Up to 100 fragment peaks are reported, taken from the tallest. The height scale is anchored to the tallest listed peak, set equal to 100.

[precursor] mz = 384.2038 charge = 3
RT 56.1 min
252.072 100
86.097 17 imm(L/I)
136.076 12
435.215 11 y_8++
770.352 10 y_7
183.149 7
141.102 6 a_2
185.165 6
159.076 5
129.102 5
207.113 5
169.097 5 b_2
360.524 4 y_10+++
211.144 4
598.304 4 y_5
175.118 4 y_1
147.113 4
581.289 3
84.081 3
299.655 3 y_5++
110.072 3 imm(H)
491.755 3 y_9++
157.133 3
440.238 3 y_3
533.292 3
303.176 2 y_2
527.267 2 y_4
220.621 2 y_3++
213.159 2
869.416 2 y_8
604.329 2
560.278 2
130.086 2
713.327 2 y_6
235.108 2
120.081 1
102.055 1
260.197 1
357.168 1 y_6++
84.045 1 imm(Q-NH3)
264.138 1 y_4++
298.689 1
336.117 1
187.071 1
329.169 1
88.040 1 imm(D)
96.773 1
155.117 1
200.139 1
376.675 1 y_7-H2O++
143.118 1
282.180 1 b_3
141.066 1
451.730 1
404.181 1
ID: APLVGDASHQR - very high, 99%
Mods: none; Formula: C48H79N17O16; Theoretical neutral mass: 1149.5891 Da; Error: +0.4 ppm; Explained intensity: 33%; Backbone bonds with an ion: 10 of 10; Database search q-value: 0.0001; Measured neutral mass: 1149.590 Da; Order not shown by the fragments: none

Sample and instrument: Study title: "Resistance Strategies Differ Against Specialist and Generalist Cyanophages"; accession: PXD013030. The digest was prepared with trypsin. Instrument used: Q Exactive. Fragmentation used: HCD.